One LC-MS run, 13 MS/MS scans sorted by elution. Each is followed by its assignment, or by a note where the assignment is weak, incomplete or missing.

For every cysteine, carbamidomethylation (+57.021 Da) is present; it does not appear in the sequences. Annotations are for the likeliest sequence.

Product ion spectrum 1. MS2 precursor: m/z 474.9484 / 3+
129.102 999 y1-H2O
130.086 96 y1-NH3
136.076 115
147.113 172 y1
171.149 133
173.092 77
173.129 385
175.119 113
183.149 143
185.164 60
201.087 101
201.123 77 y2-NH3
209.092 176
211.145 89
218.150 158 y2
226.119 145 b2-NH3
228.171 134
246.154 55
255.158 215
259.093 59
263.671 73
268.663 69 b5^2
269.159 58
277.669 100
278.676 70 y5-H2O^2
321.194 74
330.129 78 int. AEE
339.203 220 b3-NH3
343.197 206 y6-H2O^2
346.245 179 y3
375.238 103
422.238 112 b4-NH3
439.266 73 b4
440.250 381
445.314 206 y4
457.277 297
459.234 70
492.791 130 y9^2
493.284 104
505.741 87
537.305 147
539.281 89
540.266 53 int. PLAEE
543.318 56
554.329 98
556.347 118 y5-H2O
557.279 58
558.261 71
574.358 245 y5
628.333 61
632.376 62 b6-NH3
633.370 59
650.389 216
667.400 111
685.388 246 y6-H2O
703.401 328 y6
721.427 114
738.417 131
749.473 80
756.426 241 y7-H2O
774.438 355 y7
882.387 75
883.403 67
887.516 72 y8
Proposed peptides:
1. NKIT[Dehydrated]PLAEEVKAK [low]
2. NKITPLAE[Dehydrated]EVKAK [very low]
3. NKITPLAEE[Dehydrated]VKAK [very low]

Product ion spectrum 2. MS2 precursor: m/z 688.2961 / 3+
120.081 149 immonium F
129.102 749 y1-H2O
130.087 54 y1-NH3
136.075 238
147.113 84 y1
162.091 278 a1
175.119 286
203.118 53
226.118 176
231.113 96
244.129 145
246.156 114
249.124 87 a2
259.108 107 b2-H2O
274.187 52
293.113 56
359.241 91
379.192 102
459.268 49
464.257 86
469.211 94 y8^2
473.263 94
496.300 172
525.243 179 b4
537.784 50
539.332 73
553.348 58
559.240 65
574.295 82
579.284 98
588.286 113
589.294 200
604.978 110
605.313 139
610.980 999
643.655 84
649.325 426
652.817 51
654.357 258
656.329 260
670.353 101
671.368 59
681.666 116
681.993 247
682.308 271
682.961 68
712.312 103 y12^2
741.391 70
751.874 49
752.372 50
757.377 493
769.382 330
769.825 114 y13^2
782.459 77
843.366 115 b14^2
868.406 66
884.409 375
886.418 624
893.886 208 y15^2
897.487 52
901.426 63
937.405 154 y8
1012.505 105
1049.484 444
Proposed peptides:
1. [Acetyl]-FSTFDKDQDSSDRNCAK [very low]

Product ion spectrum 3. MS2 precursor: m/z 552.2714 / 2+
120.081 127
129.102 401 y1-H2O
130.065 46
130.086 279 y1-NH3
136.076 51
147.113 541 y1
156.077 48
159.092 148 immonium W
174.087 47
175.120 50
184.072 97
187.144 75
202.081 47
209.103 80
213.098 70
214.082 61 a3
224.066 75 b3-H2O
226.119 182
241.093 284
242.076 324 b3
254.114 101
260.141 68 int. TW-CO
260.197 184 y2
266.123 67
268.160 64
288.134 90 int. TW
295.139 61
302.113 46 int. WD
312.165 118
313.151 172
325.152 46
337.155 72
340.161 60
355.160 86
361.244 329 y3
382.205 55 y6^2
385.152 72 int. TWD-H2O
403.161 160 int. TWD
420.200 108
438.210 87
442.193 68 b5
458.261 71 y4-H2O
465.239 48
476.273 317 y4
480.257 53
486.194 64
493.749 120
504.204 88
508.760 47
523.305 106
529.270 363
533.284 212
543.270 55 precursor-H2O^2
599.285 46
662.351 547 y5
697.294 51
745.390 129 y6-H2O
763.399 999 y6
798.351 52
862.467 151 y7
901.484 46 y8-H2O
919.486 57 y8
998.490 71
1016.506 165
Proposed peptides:
1. N[Ammonia-loss]SGVTWDTLK [moderate]

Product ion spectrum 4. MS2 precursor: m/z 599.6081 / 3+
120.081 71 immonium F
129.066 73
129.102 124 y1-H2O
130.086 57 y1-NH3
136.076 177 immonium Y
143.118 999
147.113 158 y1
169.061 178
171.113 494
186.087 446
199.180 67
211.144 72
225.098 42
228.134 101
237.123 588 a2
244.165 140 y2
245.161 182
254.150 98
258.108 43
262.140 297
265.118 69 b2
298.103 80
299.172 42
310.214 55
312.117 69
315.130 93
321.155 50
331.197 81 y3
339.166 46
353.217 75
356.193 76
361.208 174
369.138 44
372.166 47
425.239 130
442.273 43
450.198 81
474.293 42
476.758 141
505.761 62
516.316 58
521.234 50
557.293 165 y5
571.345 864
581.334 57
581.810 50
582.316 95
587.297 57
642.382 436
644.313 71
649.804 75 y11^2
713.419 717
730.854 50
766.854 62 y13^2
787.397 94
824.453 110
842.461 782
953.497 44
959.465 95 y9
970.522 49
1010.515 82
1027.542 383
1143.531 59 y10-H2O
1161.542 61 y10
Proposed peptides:
1. TYFSHW[Oxidation]SDLSPESPK [moderate]

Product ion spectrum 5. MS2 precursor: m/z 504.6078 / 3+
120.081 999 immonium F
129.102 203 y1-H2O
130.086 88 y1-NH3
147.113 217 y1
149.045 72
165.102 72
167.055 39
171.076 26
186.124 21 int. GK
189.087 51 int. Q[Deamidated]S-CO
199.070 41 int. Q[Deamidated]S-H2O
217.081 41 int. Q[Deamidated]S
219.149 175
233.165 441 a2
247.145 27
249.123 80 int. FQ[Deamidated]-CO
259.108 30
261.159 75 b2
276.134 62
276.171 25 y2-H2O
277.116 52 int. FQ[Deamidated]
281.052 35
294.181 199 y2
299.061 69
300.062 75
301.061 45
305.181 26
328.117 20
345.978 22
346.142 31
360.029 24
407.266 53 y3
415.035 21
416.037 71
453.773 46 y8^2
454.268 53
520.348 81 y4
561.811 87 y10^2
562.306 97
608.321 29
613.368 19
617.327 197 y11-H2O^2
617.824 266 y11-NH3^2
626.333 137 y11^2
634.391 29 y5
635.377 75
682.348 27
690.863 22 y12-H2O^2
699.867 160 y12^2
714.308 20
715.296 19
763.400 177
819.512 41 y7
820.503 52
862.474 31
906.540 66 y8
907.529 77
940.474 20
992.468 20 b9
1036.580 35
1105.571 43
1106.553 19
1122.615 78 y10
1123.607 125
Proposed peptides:
1. LFQ[Deamidated]SESGKNLLFK [low]
2. LFQSESGKN[Deamidated]LLFK [very low]

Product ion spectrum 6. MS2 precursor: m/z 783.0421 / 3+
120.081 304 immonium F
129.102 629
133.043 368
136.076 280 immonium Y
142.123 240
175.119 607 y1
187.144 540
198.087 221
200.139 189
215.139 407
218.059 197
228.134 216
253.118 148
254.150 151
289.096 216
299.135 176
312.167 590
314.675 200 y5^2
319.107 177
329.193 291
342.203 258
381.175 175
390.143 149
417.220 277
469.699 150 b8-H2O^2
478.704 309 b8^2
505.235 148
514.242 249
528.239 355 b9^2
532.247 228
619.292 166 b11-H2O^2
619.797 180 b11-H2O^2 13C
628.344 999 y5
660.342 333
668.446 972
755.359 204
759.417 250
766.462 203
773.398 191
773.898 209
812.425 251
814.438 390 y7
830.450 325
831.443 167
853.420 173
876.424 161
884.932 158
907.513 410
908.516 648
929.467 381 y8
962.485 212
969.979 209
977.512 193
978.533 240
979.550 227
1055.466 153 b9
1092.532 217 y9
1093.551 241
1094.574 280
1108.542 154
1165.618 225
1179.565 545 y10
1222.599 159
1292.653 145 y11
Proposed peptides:
1. EYHQGHFGVISYDSVPQIN[Deamidated]R [moderate]
2. EYHQGHFGVISYDSVPQ[Deamidated]INR [very low]
Species: Dicentrarchus labrax

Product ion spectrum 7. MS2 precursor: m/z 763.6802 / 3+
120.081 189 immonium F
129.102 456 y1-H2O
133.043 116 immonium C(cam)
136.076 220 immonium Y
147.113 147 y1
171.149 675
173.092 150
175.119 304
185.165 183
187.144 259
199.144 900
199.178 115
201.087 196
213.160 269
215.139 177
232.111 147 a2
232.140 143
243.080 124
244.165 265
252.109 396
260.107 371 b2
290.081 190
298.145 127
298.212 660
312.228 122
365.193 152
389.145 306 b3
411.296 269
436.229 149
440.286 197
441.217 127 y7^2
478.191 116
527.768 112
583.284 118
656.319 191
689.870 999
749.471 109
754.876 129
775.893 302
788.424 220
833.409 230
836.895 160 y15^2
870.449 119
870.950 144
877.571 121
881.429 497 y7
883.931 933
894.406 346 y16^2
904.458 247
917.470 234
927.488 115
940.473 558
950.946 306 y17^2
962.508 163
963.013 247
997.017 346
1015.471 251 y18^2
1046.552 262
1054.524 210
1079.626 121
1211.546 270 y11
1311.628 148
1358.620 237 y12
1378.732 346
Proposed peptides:
1. VCELN[Deamidated]SNIFGASDPCRGTYK [high]
2. VCELNSN[Deamidated]IFGASDPCRGTYK [very low]
Cleavages seen: 8 of 19 | Order not fixed by the main ion series: V1-C2, S6-I8, G10-D13, P14-Y19

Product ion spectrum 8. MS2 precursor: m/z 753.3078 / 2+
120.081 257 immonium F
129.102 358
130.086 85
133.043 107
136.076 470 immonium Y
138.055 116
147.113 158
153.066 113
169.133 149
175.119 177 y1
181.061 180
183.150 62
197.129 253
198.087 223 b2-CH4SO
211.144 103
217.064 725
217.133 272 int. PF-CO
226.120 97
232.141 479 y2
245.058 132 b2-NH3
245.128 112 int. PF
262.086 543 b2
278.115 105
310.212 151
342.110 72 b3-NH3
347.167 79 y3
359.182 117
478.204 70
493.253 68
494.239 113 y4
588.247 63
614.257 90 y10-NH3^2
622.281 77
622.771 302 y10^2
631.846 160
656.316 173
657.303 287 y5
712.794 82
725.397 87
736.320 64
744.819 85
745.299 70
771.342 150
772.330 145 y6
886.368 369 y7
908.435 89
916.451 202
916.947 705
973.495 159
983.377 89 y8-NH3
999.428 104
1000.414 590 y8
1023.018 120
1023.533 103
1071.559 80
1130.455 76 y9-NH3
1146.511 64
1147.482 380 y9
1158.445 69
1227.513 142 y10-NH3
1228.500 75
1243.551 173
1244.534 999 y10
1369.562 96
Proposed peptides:
1. M[Oxidation]NPFNNDYFN[Deamidated]GR [very high]
Cleavages seen: 10 of 11 | Species: Dicentrarchus labrax | Order not fixed by the main ion series: M1-N2

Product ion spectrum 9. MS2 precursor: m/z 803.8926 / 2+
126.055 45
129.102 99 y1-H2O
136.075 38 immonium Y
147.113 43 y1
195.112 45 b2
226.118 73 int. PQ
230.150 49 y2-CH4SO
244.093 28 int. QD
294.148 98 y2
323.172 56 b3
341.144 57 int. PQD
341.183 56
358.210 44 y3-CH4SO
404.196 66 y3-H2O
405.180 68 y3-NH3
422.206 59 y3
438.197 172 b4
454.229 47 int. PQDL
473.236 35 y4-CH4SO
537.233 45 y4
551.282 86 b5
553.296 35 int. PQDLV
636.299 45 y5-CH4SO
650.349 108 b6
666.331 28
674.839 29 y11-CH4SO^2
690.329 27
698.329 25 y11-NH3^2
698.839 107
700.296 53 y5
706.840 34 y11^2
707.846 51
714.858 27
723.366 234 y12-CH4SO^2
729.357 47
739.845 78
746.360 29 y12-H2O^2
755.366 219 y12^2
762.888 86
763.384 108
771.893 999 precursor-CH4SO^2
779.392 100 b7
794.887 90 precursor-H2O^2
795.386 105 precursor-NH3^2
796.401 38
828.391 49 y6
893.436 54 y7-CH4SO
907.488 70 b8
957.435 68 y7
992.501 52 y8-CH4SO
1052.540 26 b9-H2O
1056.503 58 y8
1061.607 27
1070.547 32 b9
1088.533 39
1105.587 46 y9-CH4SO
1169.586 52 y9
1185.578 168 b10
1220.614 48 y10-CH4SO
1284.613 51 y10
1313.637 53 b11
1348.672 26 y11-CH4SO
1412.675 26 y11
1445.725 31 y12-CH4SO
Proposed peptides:
1. PPQDLVEKYDQM[Oxidation]K [very high]
Cleavages seen: 12 of 12 | Species: Dicentrarchus labrax | Order not fixed by the main ion series: none

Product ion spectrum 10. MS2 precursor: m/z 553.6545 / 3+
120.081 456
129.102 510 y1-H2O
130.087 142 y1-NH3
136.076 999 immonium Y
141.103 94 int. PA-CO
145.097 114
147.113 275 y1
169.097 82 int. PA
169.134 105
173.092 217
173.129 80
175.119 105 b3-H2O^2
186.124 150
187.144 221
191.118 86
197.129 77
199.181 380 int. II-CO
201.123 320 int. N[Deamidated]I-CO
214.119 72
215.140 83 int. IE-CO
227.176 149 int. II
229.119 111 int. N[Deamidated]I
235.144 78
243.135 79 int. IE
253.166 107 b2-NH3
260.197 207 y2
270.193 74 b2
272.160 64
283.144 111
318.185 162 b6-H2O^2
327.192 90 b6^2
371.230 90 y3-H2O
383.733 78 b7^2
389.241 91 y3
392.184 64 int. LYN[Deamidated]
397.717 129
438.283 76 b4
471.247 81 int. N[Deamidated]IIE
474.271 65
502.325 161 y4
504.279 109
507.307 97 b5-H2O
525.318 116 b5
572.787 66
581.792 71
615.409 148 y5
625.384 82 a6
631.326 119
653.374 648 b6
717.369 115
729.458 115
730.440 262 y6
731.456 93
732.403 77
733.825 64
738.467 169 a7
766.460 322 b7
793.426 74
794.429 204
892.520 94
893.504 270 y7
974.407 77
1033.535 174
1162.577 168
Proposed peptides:
1. LRPASQLYN[Deamidated]IIEIK [very high]
Cleavages seen: 11 of 13 | Order not fixed by the main ion series: L1-R2, P3-A4

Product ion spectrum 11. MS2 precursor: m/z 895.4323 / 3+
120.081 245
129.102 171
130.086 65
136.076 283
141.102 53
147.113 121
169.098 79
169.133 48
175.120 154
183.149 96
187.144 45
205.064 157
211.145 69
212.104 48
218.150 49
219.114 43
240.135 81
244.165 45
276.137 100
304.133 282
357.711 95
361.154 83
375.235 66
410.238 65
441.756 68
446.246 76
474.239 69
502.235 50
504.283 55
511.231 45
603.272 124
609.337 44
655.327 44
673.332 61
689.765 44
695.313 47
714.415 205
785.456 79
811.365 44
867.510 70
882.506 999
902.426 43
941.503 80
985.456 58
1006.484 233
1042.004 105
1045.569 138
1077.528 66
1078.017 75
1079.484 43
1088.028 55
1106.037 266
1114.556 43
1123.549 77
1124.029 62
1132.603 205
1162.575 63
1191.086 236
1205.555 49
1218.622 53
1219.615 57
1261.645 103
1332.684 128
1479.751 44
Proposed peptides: no peptide assigned

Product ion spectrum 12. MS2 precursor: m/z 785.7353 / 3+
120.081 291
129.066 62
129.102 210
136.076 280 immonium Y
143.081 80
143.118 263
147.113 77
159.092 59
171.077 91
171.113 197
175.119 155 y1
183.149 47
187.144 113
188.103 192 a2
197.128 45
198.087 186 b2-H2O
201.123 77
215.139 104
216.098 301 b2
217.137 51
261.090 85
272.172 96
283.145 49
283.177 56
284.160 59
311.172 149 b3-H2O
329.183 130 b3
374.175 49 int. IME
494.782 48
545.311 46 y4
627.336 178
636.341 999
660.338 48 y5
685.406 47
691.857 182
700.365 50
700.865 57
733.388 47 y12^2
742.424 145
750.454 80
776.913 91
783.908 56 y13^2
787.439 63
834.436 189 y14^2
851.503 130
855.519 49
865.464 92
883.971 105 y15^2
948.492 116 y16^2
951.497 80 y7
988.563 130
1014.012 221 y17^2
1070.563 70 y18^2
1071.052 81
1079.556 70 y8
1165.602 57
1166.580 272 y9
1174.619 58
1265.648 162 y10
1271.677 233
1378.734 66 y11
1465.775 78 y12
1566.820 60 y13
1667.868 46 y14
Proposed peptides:
1. NTIMEVTTSLVSQYKDQLQ[Deamidated]R [low]
2. NTIMEVTTSLVSQYKDQ[Deamidated]LQR [very low]
Species: Dicentrarchus labrax

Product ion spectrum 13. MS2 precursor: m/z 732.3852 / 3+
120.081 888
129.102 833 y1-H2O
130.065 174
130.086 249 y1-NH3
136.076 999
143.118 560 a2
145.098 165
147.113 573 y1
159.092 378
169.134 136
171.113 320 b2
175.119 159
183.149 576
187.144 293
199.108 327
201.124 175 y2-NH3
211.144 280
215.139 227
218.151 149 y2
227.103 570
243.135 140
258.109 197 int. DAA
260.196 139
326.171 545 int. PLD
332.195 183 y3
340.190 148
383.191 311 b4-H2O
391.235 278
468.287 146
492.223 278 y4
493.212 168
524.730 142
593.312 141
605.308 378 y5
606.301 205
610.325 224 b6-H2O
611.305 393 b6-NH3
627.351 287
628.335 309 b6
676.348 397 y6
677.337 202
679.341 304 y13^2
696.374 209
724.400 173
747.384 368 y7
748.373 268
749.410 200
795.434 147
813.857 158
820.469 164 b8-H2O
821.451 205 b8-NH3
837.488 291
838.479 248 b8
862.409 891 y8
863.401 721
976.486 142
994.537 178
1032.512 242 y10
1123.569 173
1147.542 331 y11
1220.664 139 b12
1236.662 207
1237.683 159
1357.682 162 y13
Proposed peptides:
1. AVTQ[Deamidated]NLPLPLDGIDAALCNAK [moderate]
2. AVTQN[Deamidated]LPLPLDGIDAALCNAK [very low]
3. AVTQNLPLPLDGIDAALCNAK with an M+1 precursor [very low]

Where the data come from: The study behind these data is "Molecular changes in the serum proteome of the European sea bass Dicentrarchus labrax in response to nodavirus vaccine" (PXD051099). Sampled organism(s): Dicentrarchus labrax. Sample conditions: material: blood serum. Proteolysis: trypsin. The peptides were measured on Orbitrap Exploris 480.